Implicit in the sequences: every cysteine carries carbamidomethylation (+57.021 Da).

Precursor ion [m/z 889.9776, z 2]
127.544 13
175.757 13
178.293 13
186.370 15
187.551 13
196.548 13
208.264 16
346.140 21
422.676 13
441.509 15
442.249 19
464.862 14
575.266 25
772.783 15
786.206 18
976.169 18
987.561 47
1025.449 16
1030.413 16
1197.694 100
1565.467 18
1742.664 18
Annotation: b3-H2O 346.140; y8 987.561; y10 1197.694
Top hit: EYAAFPLPFIRPETK
Estimated confidence: 60%
Other possibilities: another sequence or form - 40%

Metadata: The biological source of the sample is Sparus aurata. Sample details: material: liver; trial: hypoxia; time: 48 h. Proteins were proteolysed with trypsin. Recorded on Q Exactive.